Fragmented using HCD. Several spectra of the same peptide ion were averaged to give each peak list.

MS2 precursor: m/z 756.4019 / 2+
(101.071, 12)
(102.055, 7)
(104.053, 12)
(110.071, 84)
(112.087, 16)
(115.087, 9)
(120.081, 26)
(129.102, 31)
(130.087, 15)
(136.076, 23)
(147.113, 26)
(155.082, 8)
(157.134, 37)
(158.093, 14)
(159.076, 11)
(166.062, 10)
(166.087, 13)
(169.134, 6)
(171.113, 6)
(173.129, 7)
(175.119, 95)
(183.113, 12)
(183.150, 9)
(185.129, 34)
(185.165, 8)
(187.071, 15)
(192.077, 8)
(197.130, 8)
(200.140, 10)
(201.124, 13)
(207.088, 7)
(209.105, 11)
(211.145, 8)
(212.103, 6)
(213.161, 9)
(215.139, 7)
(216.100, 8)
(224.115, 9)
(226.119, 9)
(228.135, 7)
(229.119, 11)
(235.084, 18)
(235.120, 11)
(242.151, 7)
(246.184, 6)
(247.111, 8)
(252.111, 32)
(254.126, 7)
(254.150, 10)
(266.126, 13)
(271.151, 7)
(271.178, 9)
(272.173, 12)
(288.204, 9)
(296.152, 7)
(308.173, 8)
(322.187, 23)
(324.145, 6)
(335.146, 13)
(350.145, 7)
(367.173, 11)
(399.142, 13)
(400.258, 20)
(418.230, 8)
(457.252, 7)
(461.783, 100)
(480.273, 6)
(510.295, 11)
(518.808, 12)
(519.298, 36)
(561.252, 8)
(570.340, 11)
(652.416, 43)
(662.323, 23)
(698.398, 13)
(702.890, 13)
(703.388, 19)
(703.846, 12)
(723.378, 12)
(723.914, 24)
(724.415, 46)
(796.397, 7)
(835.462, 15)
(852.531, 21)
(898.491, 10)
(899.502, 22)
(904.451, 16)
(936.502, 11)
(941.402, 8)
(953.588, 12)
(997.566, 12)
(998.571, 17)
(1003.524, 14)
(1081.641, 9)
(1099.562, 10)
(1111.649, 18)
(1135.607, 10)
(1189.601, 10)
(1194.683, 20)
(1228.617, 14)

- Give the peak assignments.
  175.119 (y1), 272.173 (y2), 457.252 (y4), 570.340 (y5), 698.398 (y6), 835.462 (y7), 418.230 (y7^2), 936.502 (y8), 1099.562 (y9), 1228.617 (y10), 185.129 (b2), 158.093 (y1-NH3), 796.397 (b7-H2O), 157.134 (a2), 367.173 (internal THQ), 101.071 (imm. Q), 102.055 (imm. E), 110.071 (imm. H), 112.087 (imm. R-NH3), 136.076 (imm. Y)

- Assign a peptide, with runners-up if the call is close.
  ALVEYTHQLGQPR
ID confidence: confident, 99%
Lower-ranked matches: none close

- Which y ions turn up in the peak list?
  y1, y2, y4, y5, y6, y7, y8, y9 and y10.